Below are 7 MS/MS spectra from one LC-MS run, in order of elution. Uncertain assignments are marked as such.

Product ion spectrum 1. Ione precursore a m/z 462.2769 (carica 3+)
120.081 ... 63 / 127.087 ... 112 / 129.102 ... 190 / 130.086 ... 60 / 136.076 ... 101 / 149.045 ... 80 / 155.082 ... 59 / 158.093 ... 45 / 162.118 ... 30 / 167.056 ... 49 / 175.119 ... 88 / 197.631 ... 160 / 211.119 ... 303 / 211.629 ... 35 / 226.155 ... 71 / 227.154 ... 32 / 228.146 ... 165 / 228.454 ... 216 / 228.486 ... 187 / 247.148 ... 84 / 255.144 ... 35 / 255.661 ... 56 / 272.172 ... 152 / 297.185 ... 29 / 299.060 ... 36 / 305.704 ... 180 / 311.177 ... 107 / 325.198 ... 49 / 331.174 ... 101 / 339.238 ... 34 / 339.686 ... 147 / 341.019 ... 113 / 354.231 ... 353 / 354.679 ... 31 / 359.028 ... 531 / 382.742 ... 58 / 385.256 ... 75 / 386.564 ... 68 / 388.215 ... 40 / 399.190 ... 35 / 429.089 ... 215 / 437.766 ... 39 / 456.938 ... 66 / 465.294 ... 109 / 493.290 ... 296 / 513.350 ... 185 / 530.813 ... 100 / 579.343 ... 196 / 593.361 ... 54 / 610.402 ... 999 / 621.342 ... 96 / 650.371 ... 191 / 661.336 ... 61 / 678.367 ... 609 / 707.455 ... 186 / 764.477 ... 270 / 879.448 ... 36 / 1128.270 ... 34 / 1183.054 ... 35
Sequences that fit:
#1 ARPPAQGPPKIPR [very high]
Explained intensity: 70%; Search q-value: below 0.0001; Neutral mass: 1383.809 Da
Assigned peaks: y5 = 610.402; b7 = 678.367; y6(2+) = 354.231; b2-NH3 = 211.119; b5 = 493.290; y7 = 764.477; y11(2+) = 579.343; a7 = 650.371; y6 = 707.455; y4 = 513.350; y5(2+) = 305.704; b2 = 228.146; y2 = 272.172; b7(2+) = 339.686; internal GP-CO = 127.087; a5 = 465.294; b6(2+) = 311.177; b7-NH3(2+) = 331.174; y10(2+) = 530.813; b6 = 621.342; y1 = 175.119; b5(2+) = 247.148; y3 = 385.256; internal PK = 226.155; y11(3+) = 386.564; b7-NH3 = 661.336; internal GP = 155.082; y7(2+) = 382.742; b3 = 325.198; y1-NH3 = 158.093; b8(2+) = 388.215; b4(2+) = 211.629; y2-NH3 = 255.144; internal PKI = 339.238

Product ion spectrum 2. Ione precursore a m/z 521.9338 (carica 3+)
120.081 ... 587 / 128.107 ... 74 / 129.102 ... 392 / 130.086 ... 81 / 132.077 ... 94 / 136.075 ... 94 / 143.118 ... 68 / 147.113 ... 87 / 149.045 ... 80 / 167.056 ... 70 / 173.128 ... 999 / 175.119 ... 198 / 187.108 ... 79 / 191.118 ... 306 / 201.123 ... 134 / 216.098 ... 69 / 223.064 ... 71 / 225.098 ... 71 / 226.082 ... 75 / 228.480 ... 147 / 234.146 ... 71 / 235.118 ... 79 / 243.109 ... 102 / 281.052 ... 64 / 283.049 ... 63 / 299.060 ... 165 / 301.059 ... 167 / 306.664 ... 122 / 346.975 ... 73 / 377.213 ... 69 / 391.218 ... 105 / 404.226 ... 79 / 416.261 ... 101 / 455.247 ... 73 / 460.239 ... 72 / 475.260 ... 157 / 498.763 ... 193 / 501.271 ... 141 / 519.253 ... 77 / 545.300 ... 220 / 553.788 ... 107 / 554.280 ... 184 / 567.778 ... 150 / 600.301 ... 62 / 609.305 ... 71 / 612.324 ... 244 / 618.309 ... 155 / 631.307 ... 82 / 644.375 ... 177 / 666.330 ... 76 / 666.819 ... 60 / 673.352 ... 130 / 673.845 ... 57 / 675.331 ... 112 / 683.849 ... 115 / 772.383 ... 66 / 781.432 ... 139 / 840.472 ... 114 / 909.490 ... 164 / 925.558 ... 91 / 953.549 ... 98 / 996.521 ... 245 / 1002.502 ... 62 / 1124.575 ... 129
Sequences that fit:
#1 VSLEPHQGPGTPESK selected as M+1 [high]
Explained intensity: 15%; Neutral mass: 1562.780 Da (M+1 peak)
Assigned peaks: y1-H2O = 129.102; y6 = 618.309; y11(2+) = 567.778; y1 = 147.113; y1-NH3 = 130.086; b2 = 187.108; y10(2+) = 519.253; y4 = 460.239; y2 = 234.146; y8 = 772.383; b10 = 1002.502; y6-H2O = 600.301
Likely co-fragmented peptide: GIGRGTVQALHATGAR (3+), giving y1 = 175.119; y4 = 404.226; y5 = 475.260; y6 = 612.324; b9 = 840.472; b10 = 953.549

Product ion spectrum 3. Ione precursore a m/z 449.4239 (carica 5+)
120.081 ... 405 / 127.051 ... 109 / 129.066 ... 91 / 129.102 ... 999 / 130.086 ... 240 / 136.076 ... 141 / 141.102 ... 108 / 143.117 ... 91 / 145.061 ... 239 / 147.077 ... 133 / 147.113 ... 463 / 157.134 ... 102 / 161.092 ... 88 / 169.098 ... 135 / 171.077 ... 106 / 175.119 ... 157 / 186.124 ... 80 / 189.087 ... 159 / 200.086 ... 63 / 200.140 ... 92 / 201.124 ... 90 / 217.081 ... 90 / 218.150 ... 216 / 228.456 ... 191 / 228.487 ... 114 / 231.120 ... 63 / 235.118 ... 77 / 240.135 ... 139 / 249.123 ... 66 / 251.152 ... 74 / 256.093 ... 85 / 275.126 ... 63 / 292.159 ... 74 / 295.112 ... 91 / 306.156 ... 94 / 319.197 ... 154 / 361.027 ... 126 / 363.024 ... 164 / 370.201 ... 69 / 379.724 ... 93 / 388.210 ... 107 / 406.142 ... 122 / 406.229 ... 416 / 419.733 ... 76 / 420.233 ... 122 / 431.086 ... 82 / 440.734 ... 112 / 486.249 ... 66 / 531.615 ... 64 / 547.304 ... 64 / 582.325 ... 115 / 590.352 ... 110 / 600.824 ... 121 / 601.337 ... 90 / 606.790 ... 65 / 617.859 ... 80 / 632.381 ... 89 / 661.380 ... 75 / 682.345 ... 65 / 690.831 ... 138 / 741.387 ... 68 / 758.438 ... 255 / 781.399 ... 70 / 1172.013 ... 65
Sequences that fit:
#1 GSEFM[Oxidation]FEKAPAHHPAAISTAK [high]
Explained intensity: 51%; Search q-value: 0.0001; Neutral mass: 2242.083 Da
Assigned peaks: y1-H2O = 129.102; y1 = 147.113; y4 = 406.229; imm(F) = 120.081; y8 = 758.438; y1-NH3 = 130.086; b2 = 145.061; y2 = 218.150; y3 = 319.197; internal APA = 240.135; y12(2+) = 600.824; y6 = 590.352; b2-H2O = 127.051; internal PAH = 306.156; y8(2+) = 379.724; y2-H2O = 200.140; y2-NH3 = 201.124; b3-H2O = 256.093; y7 = 661.380; y5-H2O(2+) = 251.152

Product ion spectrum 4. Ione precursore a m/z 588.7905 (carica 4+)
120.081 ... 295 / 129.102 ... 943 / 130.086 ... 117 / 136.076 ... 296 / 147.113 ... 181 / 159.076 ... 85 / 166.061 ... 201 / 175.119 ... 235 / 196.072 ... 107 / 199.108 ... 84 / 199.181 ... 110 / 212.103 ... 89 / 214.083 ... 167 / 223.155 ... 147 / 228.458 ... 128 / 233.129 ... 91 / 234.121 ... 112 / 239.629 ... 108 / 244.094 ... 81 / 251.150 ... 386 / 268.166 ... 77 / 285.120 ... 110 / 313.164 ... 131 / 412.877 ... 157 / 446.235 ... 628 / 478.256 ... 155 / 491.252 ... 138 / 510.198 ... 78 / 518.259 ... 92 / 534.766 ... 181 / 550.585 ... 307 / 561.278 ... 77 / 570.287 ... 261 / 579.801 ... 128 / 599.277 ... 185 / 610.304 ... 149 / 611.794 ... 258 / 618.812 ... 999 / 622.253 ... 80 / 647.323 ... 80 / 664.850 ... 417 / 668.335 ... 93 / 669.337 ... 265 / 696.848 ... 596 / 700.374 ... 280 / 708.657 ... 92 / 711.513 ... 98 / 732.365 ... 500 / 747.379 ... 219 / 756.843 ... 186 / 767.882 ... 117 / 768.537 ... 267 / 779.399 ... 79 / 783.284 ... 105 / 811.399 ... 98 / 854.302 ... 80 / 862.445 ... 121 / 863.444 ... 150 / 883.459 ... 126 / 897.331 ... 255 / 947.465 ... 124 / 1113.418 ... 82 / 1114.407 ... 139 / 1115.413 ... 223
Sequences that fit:
#1 DQQNLPYGVTPASPSGHSQGRR [high]
Explained intensity: 27%; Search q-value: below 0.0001; Neutral mass: 2351.133 Da
Assigned peaks: y12(2+) = 618.812; imm(Y) = 136.076; y13(2+) = 669.337; y11(2+) = 570.287; y1 = 175.119; y15(2+) = 747.379; b5 = 599.277; y10(2+) = 534.766; y12(3+) = 412.877; y12-NH3(2+) = 610.304; y9(2+) = 491.252; y3(3+) = 130.086; internal PYGVT = 518.259; b2 = 244.094; y7-H2O = 779.399; y11-H2O(2+) = 561.278

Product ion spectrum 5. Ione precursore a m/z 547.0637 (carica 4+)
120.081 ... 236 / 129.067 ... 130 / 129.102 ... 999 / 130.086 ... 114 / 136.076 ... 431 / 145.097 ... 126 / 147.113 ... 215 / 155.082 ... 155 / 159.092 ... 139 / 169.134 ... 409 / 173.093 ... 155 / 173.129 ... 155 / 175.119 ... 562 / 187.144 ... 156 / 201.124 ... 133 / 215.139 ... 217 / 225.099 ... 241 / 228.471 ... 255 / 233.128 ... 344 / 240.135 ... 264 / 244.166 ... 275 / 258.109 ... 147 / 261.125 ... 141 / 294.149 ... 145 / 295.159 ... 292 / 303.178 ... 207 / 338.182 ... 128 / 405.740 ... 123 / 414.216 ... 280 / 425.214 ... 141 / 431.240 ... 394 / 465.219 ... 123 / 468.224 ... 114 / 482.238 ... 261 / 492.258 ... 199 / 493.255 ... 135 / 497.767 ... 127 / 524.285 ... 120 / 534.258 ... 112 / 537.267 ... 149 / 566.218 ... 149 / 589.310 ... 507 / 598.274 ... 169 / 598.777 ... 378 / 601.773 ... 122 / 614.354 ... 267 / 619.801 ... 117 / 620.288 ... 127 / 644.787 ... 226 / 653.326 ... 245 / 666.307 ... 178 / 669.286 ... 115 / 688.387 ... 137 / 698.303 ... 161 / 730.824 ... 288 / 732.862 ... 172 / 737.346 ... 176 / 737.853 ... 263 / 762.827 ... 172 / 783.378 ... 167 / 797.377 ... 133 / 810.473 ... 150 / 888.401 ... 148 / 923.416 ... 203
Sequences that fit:
#1 KIHTLKENVPSQPVGEALPK [low]
Neutral mass: 2184.226 Da
Assigned peaks: y1-H2O = 129.102; y2 = 244.166; y6 = 614.354; y1 = 147.113; y8 = 810.473; b12(2+) = 688.387; y8(2+) = 405.740; y1-NH3 = 130.086
Likely co-fragmented peptide: KEISEGDEVEVYSR (3+), giving y1 = 175.119; y3 = 425.214; y4 = 524.285; y5 = 653.326; b8 = 888.401

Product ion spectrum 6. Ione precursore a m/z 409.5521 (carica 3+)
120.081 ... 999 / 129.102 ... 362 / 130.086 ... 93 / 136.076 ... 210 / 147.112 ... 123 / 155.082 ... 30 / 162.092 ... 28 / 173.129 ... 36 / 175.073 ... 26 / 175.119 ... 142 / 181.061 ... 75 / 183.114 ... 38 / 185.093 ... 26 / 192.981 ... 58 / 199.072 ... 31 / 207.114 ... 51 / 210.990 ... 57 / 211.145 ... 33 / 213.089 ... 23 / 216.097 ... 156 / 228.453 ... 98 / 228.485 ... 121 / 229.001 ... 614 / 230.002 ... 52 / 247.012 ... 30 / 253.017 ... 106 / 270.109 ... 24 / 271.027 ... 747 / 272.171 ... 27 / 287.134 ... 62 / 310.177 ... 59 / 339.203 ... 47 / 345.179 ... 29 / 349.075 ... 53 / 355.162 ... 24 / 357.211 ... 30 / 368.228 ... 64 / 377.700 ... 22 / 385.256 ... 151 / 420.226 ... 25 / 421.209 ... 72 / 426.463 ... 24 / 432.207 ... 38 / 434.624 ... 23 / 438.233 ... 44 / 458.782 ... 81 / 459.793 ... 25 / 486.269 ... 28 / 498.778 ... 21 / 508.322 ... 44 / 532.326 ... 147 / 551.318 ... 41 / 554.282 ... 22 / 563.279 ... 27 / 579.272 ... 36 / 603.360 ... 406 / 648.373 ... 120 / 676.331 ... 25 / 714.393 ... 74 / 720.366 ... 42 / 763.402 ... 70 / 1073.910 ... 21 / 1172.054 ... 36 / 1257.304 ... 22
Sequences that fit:
#1 FSTKDPLQYK [very high]
Explained intensity: 38%; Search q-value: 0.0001; Neutral mass: 1225.634 Da
Assigned peaks: imm(F) = 120.081; y1-H2O = 129.102; imm(Y) = 136.076; y1 = 147.112; y5 = 648.373; y1-NH3 = 130.086; y3-NH3 = 421.209; y6 = 763.402; y2 = 310.177; a2 = 207.114; internal PLQ = 339.203; y3 = 438.233; y4 = 551.318; internal STKD = 432.207; b5 = 579.272; internal TKD = 345.179; y3-H2O = 420.226; b6 = 676.331

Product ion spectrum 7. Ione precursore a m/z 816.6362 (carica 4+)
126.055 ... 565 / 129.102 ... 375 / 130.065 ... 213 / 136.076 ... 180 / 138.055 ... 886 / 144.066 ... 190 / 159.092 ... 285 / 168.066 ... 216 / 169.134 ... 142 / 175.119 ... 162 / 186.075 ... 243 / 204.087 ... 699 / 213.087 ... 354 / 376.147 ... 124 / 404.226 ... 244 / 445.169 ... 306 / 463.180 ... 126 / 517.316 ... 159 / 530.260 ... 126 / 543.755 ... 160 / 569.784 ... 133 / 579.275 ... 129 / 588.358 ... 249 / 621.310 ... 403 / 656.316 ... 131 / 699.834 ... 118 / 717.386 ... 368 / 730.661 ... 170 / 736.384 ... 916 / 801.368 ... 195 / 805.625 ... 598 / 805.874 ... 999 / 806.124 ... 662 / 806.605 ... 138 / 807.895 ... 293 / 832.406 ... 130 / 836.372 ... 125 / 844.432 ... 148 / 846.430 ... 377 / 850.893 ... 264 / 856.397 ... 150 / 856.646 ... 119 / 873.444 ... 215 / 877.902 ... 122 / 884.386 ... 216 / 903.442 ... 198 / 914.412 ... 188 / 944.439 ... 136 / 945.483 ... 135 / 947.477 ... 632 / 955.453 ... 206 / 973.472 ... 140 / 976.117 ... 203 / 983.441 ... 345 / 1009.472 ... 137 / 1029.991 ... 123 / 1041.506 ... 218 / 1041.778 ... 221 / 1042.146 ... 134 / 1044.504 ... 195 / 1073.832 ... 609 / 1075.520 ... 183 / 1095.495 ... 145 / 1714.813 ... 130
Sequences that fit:
#1 KEIEESKEPGVEDTEWSNTQTEEAIQTR [high]
Explained intensity: 19%; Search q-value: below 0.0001; Neutral mass: 3262.516 Da
Assigned peaks: y8 = 947.477; y7 = 846.430; y6 = 717.386; imm(W) = 159.092; b15(2+) = 850.893; y5 = 588.358; y3 = 404.226; y9 = 1075.520; y1 = 175.119; y4 = 517.316; b7 = 844.432; b8 = 973.472; a8 = 945.483

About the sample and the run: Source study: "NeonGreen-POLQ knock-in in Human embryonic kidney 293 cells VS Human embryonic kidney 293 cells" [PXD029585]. organism=Homo sapiens. The sample was digested using trypsin. For these measurements the instrument was Orbitrap Exploris 480 and fragmentation was done by HCD.